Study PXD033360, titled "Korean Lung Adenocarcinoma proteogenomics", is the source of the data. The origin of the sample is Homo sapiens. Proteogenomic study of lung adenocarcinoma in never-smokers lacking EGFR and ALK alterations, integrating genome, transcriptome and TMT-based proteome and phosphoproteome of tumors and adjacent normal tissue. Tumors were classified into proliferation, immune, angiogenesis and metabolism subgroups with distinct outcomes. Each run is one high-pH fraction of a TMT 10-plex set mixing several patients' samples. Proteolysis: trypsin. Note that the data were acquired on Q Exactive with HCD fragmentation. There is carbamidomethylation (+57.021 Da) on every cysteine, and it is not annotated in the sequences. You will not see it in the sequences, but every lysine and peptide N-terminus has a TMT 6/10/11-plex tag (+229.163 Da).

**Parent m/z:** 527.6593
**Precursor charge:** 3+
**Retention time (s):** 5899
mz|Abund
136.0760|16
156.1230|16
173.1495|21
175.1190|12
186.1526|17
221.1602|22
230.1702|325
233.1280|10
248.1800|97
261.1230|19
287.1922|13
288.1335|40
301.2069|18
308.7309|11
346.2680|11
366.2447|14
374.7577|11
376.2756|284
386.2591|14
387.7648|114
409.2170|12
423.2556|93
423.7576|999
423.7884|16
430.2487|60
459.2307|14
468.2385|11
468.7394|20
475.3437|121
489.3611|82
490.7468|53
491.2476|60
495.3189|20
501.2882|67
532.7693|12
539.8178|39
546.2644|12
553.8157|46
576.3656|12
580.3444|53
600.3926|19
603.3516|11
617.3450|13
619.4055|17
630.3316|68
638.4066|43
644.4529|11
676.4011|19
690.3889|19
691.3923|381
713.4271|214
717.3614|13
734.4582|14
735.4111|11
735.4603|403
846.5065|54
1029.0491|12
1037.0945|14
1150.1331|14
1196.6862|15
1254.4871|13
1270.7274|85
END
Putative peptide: GKSDPYVK (99%)
PTMs: only the fixed ones
Calculated monoisotopic mass: 1579.9542 Da
From protein: Extended synaptotagmin-1 (ESYT1, Q9BSJ8)
Neutral mass: 1579.956 Da
Assigned peaks: {"376.2756": "y1", "475.3437": "y2", "638.4066": "y3", "735.4603": "y4", "287.1922": "b1", "644.4529": "b2", "366.2447": "b3^2+", "846.5065": "b4", "423.7576": "b4^2+", "553.8157": "b6^2+", "603.3516": "b7^2+", "233.1280": "int PY-CO", "261.1230": "int PY", "136.0760": "immonium Y", "230.1702": "whole tag"}